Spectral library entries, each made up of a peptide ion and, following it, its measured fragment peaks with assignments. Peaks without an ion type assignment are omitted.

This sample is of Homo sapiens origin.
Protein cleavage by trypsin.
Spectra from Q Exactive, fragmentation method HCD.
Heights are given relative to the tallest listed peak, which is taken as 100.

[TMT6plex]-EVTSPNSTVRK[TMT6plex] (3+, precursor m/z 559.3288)
[230.170,100] (tag ion), [331.218,9] (a1+), [359.213,24] (b1+), [376.276,37] (y1+), [410.265,3] (y5++), [458.281,11] (b2+),
[515.350,15] (y2-NH3+), [609.854,8] (y9++), [614.420,9] (y3-NH3+), [628.352,13] (b4-H2O+), [646.362,32] (b4+), [650.858,4] (b10++),
[659.390,15] (y10++), [715.468,4] (y4-NH3+), [802.499,3] (y5-NH3+), [857.462,3] (b6+), [1030.624,12] (y7+), [1117.648,3] (y8+),
[1218.695,4] (y9+)
Est. probability: 99%

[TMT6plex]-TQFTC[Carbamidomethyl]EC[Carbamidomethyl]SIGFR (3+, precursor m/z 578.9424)
[120.081,65] (imm(F)), [133.043,24] (imm(C(cam))), [158.092,10] (y1-NH3+), [175.119,28] (y1+), [230.170,21] (tag ion), [248.069,4] (internal C[Carbamidomethyl]S),
[262.085,8] (internal TC[Carbamidomethyl]), [290.081,16] (internal C[Carbamidomethyl]E), [303.223,5] (a1+), [305.161,5] (y2-NH3+), [322.188,3] (y2+), [331.218,22] (b1+),
[362.182,10] (y3-NH3+), [379.208,32] (y3+), [431.282,10] (a2+), [441.265,9] (b2-H2O+), [459.276,100] (b2+), [492.293,23] (y4+),
[606.344,46] (b3+), [679.397,7] (a4+), [689.381,20] (b4-H2O+), [707.392,19] (b4+), [739.355,40] (y6+), [839.427,6] (a5+),
[849.411,2] (b5-H2O+), [867.426,8] (b5+), [868.397,24] (y7+), [968.472,3] (a6+), [996.468,6] (b6+), [1011.401,5] (y8-NH3+),
[1028.430,21] (y8+)
Est. probability: 99%

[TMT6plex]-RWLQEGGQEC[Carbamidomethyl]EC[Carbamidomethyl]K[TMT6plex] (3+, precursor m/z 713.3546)
[133.043,7] (imm(C(cam))), [230.170,100] (tag ion), [240.097,4] (internal QE-H2O), [243.109,5] (internal GGQ), [258.108,5] (internal QE), [286.679,6] (b2++),
[376.276,61] (y1+), [386.271,17] (b1+), [407.249,6] (b4++), [413.191,6] (y4++), [462.770,4] (b5-H2O++), [471.771,9] (b5++),
[528.794,9] (b7++), [536.306,66] (y2+), [592.822,9] (b8++), [647.342,8] (y3-H2O+), [657.343,10] (b9++), [665.348,34] (y3+),
[668.408,23] (b3-NH3+), [707.679,28] (parent-NH3+++), [796.466,22] (b4-NH3+), [825.379,46] (y4+), [925.505,8] (b5-NH3+), [942.536,8] (b5+),
[954.420,26] (y5+), [982.532,7] (b6-NH3+), [1056.573,20] (b7+), [1196.522,6] (y8+)
Est. probability: 99%